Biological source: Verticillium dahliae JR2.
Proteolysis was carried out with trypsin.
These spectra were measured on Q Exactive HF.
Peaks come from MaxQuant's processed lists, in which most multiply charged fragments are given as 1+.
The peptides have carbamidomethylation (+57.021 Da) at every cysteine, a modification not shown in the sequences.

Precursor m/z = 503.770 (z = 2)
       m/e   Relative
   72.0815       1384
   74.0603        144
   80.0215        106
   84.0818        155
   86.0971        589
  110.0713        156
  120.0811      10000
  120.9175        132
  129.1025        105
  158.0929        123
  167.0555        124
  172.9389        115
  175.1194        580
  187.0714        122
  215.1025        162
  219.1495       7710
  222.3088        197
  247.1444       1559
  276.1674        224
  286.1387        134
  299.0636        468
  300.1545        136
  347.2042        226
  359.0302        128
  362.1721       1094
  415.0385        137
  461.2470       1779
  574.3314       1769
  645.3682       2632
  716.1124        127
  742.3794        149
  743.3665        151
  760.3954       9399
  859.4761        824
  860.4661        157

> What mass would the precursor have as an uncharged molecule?
Subtract 1.00728 from the m/z and multiply the result by 2: 1005.525 Da.

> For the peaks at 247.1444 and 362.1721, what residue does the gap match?
Gap: 115.0277 | Match: aspartate (D) | Residue mass: 115.0269

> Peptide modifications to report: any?
No, there is none to report.

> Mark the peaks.
72.0815 immonium V; 74.0603 immonium T; 86.0971 immonium L/I; 120.0811 immonium F; 158.0929 y1-NH3; 175.1194 y1; 187.0714 DA internal; 215.1025 VD internal; 219.1495 a2; 247.1444 b2; 276.1674 y2; 286.1387 VDA internal; 300.1545 DAL internal; 347.2042 y3; 362.1721 b3; 461.2470 y4; 574.3314 y5; 645.3682 y6; 742.3794 y7-H2O; 743.3665 y7-NH3; 760.3954 y7

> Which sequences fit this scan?
1. FVDALNATR (99%)

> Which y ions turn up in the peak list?
y1, y2, y3, y4, y5, y6 and y7.

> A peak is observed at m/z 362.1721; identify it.
Assignment for m/z 362.1721: b3, i.e. the first 3 residues (FVD), charge 1+.

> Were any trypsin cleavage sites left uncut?
No.

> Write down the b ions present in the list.
b2 and b3.